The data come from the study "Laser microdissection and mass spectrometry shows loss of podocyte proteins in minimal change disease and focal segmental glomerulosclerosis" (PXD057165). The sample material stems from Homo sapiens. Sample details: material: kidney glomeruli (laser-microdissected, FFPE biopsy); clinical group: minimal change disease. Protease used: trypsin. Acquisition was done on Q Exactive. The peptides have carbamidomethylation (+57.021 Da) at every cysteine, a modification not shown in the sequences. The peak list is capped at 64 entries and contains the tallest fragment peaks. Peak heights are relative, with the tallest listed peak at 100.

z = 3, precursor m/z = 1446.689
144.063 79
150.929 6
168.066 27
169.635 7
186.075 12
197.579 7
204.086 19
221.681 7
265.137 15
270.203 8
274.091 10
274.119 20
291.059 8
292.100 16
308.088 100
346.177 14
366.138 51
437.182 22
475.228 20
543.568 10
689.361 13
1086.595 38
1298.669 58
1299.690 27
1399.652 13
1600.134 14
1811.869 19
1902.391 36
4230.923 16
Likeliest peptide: LCYVALDFEQEM[+15.9949]ATAASSSSLEKSYELPDGQVITIGNER [60%] or other [40%]
Ions assigned: [(1298.669, "y12"), (1086.595, "y10"), (437.182, "b3"), (475.228, "y4"), (274.119, "b2"), (1399.652, "b25++"), (689.361, "y6")]